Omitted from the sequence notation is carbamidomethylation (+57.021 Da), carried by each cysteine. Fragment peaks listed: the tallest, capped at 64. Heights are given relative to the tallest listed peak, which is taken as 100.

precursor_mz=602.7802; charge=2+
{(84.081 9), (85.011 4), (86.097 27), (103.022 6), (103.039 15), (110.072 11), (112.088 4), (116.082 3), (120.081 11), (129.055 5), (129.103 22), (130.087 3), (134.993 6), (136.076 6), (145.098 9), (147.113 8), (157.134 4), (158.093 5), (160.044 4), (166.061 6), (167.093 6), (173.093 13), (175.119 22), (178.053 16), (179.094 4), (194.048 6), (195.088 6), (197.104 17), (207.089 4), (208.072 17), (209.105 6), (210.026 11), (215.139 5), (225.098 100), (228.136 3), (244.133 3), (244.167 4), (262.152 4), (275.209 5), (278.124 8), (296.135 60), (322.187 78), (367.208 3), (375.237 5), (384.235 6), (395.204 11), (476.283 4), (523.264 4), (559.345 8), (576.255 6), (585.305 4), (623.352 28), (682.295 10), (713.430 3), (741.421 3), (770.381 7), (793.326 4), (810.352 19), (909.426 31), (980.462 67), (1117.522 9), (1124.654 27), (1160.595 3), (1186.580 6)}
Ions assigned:
mz,ion
110.07,immonium H
112.09,immonium R-NH3
120.08,immonium F
158.09,y1-NH3+
175.12,y1+
197.10,a2+
207.09,b2-H2O+
209.11,internal-HA
225.10,b2+
228.14,internal-VQ
278.12,b3-H2O+
296.14,b3+
322.19,y2+
367.21,a4+
395.20,b4+
523.26,b5+
682.30,y5+
793.33,y6-NH3+
810.35,y6+
909.43,y7+
980.46,y8+
1117.52,y9+
Assignment: SHAVQNMDFR
Conf.: 99%
Competing matches: nothing close
PTMs: none | Calculated monoisotopic mass: 1203.5455 Da | Precursor mass error: +0.3 ppm | Share of listed intensity explained: 58% | Backbone bonds with an ion: 7 of 9 | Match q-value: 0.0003 | Protein match: Cell membrane protein YLR413W (YLR413W, Q06689) | Neutral mass: 1203.546 Da

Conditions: Species in the dataset: Chlamydomonas reinhardtii and Saccharomyces cerevisiae. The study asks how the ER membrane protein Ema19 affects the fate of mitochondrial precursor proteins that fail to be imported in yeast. The sample: material: cell lysate; medium: full medium with 2% glucose; extract: GFP-Trap co-immunoprecipitation, on-bead tryptic digest. Digestion was done with trypsin. Spectra were acquired on Q Exactive HF. Fragment peaks have been charge-reduced to 1+ wherever their charge could be determined.